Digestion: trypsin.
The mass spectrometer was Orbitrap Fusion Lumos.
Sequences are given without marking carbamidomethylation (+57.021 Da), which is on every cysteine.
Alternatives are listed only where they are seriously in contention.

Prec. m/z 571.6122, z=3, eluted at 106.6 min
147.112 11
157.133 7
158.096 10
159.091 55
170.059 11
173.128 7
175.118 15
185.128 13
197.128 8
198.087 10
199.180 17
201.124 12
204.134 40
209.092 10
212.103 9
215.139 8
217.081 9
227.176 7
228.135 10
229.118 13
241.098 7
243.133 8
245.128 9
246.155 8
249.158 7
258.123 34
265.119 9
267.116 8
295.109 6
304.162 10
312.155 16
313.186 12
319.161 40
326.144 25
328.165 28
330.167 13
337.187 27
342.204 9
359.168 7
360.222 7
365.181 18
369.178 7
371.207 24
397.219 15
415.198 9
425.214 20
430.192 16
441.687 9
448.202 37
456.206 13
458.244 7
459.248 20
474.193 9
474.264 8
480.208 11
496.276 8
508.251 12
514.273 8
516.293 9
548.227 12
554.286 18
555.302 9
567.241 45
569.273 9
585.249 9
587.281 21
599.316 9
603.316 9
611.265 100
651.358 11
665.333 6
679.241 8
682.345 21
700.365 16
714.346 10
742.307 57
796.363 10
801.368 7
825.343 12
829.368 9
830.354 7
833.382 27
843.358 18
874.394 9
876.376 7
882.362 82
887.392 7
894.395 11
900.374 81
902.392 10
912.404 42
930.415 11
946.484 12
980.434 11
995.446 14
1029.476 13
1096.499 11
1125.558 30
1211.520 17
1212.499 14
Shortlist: {"WALIDTLGTMYEDGK": "confident"}
Chemical formula: C77H117N17O25S | Matched intensity: 50% | Bond coverage: 12 of 14 | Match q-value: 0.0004 | Measured neutral mass: 1711.815 Da
Assigned peaks: 147.112 (y1+), 157.133 (int. AL-CO), 159.091 (W immonium), 185.128 (int. AL), 197.128 (int. TL-H2O), 199.180 (int. LI-CO), 201.124 (int. ID-CO), 204.134 (y2+), 215.139 (int. TL), 217.081 (int. DT), 227.176 (int. LI), 229.118 (int. ID), 258.123 (b2+), 267.116 (int. MY-CO), 295.109 (int. MY), 312.155 (int. IDT-H2O), 319.161 (y3+), 330.167 (int. IDT), 342.204 (int. LID), 371.207 (b3+), 430.192 (y4-H2O+), 441.687 (y8-H2O++), 448.202 (y4+), 599.316 (b5+), 611.265 (y5+), 700.365 (b6+), 742.307 (y6+), 825.343 (y7-H2O+), 843.358 (y7+), 882.362 (y8-H2O+), 900.374 (y8+), 995.446 (y9-H2O+), 1096.499 (y10-H2O+), 1211.520 (y11-H2O+), 1212.499 (y11-NH3+)